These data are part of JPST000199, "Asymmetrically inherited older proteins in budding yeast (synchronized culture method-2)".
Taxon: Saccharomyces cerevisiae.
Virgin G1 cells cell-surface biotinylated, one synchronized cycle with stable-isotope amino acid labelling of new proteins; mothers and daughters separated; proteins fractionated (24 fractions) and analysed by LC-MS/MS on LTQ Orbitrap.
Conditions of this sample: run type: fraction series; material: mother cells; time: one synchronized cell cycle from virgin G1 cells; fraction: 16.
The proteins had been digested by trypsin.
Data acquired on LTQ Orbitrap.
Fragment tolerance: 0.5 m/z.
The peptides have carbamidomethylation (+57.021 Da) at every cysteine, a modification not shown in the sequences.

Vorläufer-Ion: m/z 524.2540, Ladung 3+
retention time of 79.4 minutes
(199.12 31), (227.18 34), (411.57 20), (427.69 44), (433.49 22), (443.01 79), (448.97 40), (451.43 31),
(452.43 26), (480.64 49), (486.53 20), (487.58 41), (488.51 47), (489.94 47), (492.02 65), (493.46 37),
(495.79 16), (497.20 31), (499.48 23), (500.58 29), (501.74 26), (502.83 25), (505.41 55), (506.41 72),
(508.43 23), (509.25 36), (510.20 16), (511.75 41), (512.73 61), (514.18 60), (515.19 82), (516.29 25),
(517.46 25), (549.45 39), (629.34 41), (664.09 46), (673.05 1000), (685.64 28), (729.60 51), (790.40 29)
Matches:
1. LLSCDYGFVHGFR (prob. 0.99)
PTMs: only the fixed ones
Molecular formula: C72H103N19O19S
Calculated monoisotopic mass: 1569.7398 Da
Intensity explained: 44%
Backbone bonds with an ion: 3 of 12
From protein: Inositol monophosphatase 1 (INM1, P38710)
Location: 190-202
Taxon: Saccharomyces cerevisiae
Stretches of unproven order: D5-R13
Marked peaks:
(199.12 31) ?, (227.18 34) b2, (411.57 20) ?, (427.69 44) ?, (433.49 22) ?, (443.01 79) ?, (448.97 40) ?, (451.43 31) ?,
(452.43 26) ?, (480.64 49) ?, (486.53 20) ?, (487.58 41) ?, (488.51 47) ?, (489.94 47) ?, (492.02 65) ?, (493.46 37) ?,
(495.79 16) ?, (497.20 31) ?, (499.48 23) ?, (500.58 29) ?, (501.74 26) ?, (502.83 25) ?, (505.41 55) ?, (506.41 72) ?,
(508.43 23) ?, (509.25 36) ?, (510.20 16) ?, (511.75 41) ?, (512.73 61) ?, (514.18 60) ?, (515.19 82) ?, (516.29 25) ?,
(517.46 25) ?, (549.45 39) y9^2, (629.34 41) y10^2, (664.09 46) ?, (673.05 1000) y11^2, (685.64 28) ?, (729.60 51) ?, (790.40 29) ?